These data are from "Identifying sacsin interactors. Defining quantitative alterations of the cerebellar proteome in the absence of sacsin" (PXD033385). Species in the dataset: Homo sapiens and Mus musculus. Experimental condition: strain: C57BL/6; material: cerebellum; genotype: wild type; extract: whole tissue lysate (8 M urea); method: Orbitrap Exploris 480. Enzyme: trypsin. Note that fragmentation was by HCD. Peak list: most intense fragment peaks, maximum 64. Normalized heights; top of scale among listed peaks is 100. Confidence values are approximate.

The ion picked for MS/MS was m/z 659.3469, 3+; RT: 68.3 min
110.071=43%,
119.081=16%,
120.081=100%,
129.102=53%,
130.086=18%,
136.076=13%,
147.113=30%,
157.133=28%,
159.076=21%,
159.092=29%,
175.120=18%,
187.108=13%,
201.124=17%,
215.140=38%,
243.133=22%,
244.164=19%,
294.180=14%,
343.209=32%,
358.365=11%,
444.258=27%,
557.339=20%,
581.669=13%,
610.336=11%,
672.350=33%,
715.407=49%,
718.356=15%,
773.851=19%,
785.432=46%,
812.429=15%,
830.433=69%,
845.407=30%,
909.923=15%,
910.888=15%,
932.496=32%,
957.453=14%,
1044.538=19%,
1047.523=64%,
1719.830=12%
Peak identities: 120.081 = imm(F); 159.076 = internal GT; 175.120 = y1+; 215.140 = internal TL; 343.209 = y3+; 444.258 = y4+; 557.339 = y5+; 672.350 = b5+; 715.407 = y7+; 785.432 = b6+; 812.429 = y8-H2O+; 830.433 = y8+; 932.496 = b7+; 1044.538 = y10+; 1047.523 = b8+
Assignment: ERILC[Carbamidomethyl]LFDVDGTLTPAR
How sure: very high, 99%
Modifications: carbamidomethylation on C5; Elemental formula: C86H142N24O27S; Monoisotopic mass: 1975.0197 Da; Precursor error: -0.4 ppm; Explained intensity: 55%; Protein match: Phosphomannomutase 1 (Pmm1, O35621); Residues: 12-28